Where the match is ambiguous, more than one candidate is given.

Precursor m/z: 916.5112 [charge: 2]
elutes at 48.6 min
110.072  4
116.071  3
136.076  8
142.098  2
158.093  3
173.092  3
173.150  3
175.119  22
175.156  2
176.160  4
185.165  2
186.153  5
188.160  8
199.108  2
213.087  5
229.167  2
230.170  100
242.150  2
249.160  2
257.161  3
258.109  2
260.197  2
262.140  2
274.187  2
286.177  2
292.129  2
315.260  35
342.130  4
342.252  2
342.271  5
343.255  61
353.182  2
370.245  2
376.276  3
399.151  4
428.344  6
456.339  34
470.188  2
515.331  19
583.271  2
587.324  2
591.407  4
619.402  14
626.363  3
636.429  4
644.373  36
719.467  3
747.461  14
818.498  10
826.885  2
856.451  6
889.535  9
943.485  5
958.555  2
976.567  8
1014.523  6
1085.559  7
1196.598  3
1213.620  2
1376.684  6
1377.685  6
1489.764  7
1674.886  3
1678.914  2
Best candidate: [+229.1629]-IIYQAASPDEGALVR
Certainty: 99%
PTMs: a TMT 6/10/11-plex tag on the N-terminus
Chemical formula: C79[13C]4H135N20[15N]O25
Mass error: +2.0 ppm
Matched intensity: 86%
Bond coverage: 11 of 14
Precursor neutral mass: 1831.008 Da
Assignments:
- 136.076: immonium Y
- 158.093: y1-NH3
- 175.119: y1
- 213.087: int. PD
- 230.170: cleaved tag
- 242.150: int. GAL
- 257.161: y2-NH3
- 258.109: int. EGA
- 274.187: y2
- 292.129: int. YQ
- 315.260: a1
- 342.130: int. PDE
- 343.255: b1
- 370.245: y3-NH3
- 399.151: int. PDEG
- 428.344: a2
- 456.339: b2
- 470.188: int. PDEGA
- 515.331: y5
- 583.271: int. PDEGAL
- 591.407: a3
- 619.402: b3
- 626.363: y6-H2O
- 644.373: y6
- 719.467: a4
- 747.461: b4
- 818.498: b5
- 856.451: y8
- 889.535: b6
- 943.485: y9
- 958.555: b7-H2O
- 976.567: b7
- 1014.523: y10
- 1085.559: y11
- 1196.598: y12-NH3
- 1213.620: y12
- 1376.684: y13
- 1377.685: y13 isotope
- 1489.764: y14

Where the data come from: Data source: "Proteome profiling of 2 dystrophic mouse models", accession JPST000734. In terms of species, the sample is from Mus musculus. Recorded for this sample: strain: C57BL/6 background; material: tibialis anterior muscle; health: mixed: healthy and Duchenne muscular dystrophy models; time: 16 weeks of age; multiplexed genotypes: wild type, mdx, mdx52 (3 mice each); fraction: IEF fraction 38. Protease for the digest: trypsin. For these measurements the instrument was Q Exactive and fragmentation was done by HCD.